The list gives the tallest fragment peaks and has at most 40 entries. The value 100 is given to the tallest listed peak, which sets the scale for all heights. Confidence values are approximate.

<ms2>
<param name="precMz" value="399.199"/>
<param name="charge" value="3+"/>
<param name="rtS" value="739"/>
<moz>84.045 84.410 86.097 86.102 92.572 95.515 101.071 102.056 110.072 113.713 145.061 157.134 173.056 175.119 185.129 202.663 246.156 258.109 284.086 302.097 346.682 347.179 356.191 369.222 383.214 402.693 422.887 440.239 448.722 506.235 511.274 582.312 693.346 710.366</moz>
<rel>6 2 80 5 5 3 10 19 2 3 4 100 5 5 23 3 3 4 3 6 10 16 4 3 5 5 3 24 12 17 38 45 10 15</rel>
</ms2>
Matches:
* ALN[+0.9840]GEQAAGHAR (confidence 0.99)
PTMs: deamidation on N3
Chemical formula: C48H78N18O18
Calculated mass: 1194.5741 Da
Intensity explained: 91%
From protein: Signal-induced proliferation-associated protein 1 (SIPA1, Q96FS4)
Position in protein: 511-522
Measured neutral mass: 1194.575 Da
Fragment assignments:
imm E-H2O: 84.045
imm L/I: 86.097
imm Q: 101.071
imm E: 102.056
imm H: 110.072
int N[+0.9840]G-CO: 145.061
a2: 157.134
int N[+0.9840]G: 173.056
y1: 175.119
b2: 185.129
y2: 246.156
int EQ: 258.109
int N[+0.9840]GE-H2O: 284.086
int N[+0.9840]GE: 302.097
y7-NH3 2+: 347.179
y3: 383.214
y4: 440.239
y9 2+: 448.722
y10 2+: 506.235
y5: 511.274
y6: 582.312
y7-NH3: 693.346
y7: 710.366

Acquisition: The sample was sourced from Homo sapiens. Sample details: run type: fraction series; strain: Hep3B; material: cells; health: hepatocellular carcinoma; method: Q Exactive, data-dependent LC-MS/MS; fraction: fraction 17. Method used for fragmentation: HCD.